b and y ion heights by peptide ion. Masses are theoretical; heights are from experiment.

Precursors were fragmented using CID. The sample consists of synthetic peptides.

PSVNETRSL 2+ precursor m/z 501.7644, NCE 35
185.0921  23 b2
219.1339  7 y2
284.1605  12 b3
303.1663  1 y5^2
375.2350  15 y3
392.7010  27 b7^2
398.2034  13 b4
409.7220  5 y7^2
436.2170  18 b8^2
453.2380  3 y8^2
476.2827  71 y4
527.2460  18 b5
605.3253  42 y5
628.2937  3 b6
719.3682  100 y6
784.3948  7 b7
818.4366  75 y7
871.4268  2 b8
905.4687  44 y8

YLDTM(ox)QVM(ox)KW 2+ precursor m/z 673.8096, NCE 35
205.0972  15 y1
277.1547  23 b2
333.1921  38 y2
392.1816  23 b3
427.6986  8 y6^2
480.2275  42 y3
493.2293  12 b4
535.7359  15 y8^2
571.7646  100 b9^2
579.2960  15 y4
592.2780  12 y9^2
640.2647  19 b5
707.3545  12 y5
768.3232  12 b6
854.3899  19 y6
867.3917  35 b7
955.4376  23 y7
1014.4271  62 b8
1070.4645  65 y8
1142.5221  27 b9

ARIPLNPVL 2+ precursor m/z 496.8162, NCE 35
328.2231  20 y3
341.2296  4 b3
381.7347  33 b7^2
431.2689  100 b8^2
442.2660  2 y4
551.3664  3 b5
652.4028  4 y6
665.4093  31 b6
861.5305  4 b8

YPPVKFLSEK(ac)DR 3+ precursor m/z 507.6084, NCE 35
261.1234  9 b2
532.7904  1 y8^2
630.8510  100 y10^2
676.3260  2 y5
679.3774  5 y11^2

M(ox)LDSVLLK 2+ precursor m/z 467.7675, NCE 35
147.1128  5 y1
260.1969  11 y2
261.1267  53 b2
337.7078  3 y6^2
373.2809  9 y3
376.1537  5 b3
559.3813  10 y5
562.2542  2 b5
674.4083  100 y6
675.3382  27 b6
787.4924  6 y7
788.4222  6 b7

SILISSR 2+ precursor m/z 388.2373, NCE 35
175.1190  3 y1
201.1234  40 b2
262.1510  6 y2
288.1792  11 y5^2
314.2074  37 b3
349.1830  45 y3
427.2915  26 b4
462.2671  54 y4
514.3235  4 b5
575.3511  100 y5
601.3555  1 b6

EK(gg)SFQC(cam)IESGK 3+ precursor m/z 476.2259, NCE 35
147.1128  3 y1
204.1343  4 y2
267.1501  8 y5^2
291.1663  14 y3
303.6477  5 b4^2
347.1654  34 y6^2
367.6770  25 b5^2
372.1878  5 b2
411.1947  26 y7^2
420.2089  66 y4
447.6924  26 b6^2
484.7289  3 y8^2
504.2344  13 b7^2
528.2449  6 y9^2
533.2930  61 y5
568.7557  3 b8^2
606.2882  8 b4
612.2717  3 b9^2
640.7824  4 b10^2
649.3139  2 y10^2
693.3236  100 y6
734.3468  6 b5
821.3822  3 y7
894.3774  2 b6

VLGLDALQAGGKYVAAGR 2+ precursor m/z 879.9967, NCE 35
270.1812  4 b3
303.1775  6 y3
374.2146  27 y4
383.2653  4 b4
439.7458  1 y9^2
473.2831  12 y5
475.2643  3 y10^2
498.2922  8 b5
539.2936  5 y11^2
569.3293  17 b6
595.8356  10 y12^2
631.3542  51 y13^2
636.3464  36 y6
643.8588  2 b13^2
682.4134  21 b7
688.8677  25 y14^2
693.3930  3 b14^2
728.9116  6 b15^2
745.4097  34 y15^2
764.4413  19 y7
773.9205  48 y16^2
792.9409  6 b17^2
810.4720  17 b8
821.4628  29 y8
830.4625  20 y17^2
938.5306  4 b10
949.5214  100 y10
995.5520  4 b11
1077.5800  80 y11
1123.6470  7 b12
1190.6641  38 y12
1261.7012  25 y13
1286.7103  10 b13
1376.7281  37 y14
1385.7787  10 b14
1456.8158  6 b15
1527.8529  4 b16
1546.8336  4 y16
1584.8744  5 b17

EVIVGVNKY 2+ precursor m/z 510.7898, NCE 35
182.0812  13 y1
229.1183  12 b2
310.1761  4 y2
340.1923  4 y6^2
342.2024  11 b3
396.7343  9 y7^2
420.2529  5 b8^2
424.2191  59 y3
441.2708  11 b4
498.2922  7 b5
523.2875  8 y4
580.3090  100 y5
597.3607  7 b6
679.3774  42 y6
711.4036  2 b7
792.4614  21 y7
839.4985  18 b8

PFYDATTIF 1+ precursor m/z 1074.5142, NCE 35
408.1918  7 b3
523.2188  70 b4
594.2559  23 b5
695.3035  43 b6
796.3512  47 b7
909.4352  100 b8

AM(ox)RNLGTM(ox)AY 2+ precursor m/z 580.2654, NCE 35
182.0812  6 y1
219.0798  5 b2
253.1183  12 y2
375.1809  5 b3
400.1537  18 y3
454.2099  18 b8^2
471.2291  11 y8^2
489.2238  100 b4
501.2014  11 y4
544.7468  3 y9^2
558.2228  26 y5
602.3079  40 b5
659.3293  14 b6
671.3069  9 y6
760.3770  23 b7
785.3498  3 y7
907.4124  28 b8
941.4509  9 y8
978.4495  9 b9

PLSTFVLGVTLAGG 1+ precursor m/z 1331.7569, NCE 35
546.2922  2 b5
645.3607  13 b6
687.4036  8 y8
758.4447  18 b7
786.4720  2 y9
815.4662  15 b8
914.5346  55 b9
1015.5823  27 b10
1128.6664  30 b11
1199.7035  100 b12
1256.7249  34 b13